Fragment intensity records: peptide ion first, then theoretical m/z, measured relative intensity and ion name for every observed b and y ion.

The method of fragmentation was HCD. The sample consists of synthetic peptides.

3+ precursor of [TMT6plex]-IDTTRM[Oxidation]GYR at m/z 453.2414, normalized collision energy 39
175.119 39 y1
338.182 5 y2
343.254 18 b1
395.204 31 y3
408.742 16 b5++
450.721 8 y7++
458.281 100 b2
510.771 4 b7++
542.239 4 y4
559.329 23 b3
592.303 3 b8++
660.377 9 b4

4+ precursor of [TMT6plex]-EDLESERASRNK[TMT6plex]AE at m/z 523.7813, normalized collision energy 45
148.060 8 y1
219.098 4 y2
359.213 13 b1
387.561 6 y8+++
423.753 1 y5++
430.576 1 y9+++
459.586 16 y10+++
467.269 5 y6++
468.242 2 b10+++
474.240 100 b2
502.600 1 y11+++
502.788 15 y7++
506.257 2 b11+++
540.295 18 y12+++
544.775 3 b7++
576.355 5 y3
578.638 6 y13+++
580.293 2 b8++
587.324 30 b3
623.809 2 b9++
688.876 1 y10++
690.398 4 y4
716.366 14 b4
758.881 4 b11++
803.398 3 b5
932.441 1 b6

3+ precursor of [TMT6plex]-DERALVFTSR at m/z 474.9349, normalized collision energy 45
175.119 90 y1
262.151 18 y2
315.674 41 b3++
345.197 100 b1
351.193 19 b4++
363.199 25 y3
407.735 37 b5++
457.269 22 b6++
474.240 35 b2
475.283 7 y8++
510.267 61 y4
530.803 10 b7++
539.804 21 y9++
609.336 41 y5
624.843 1 b9++
630.341 4 b3
701.378 2 b4
722.420 20 y6
793.457 25 y7
814.462 6 b5
913.530 3 b6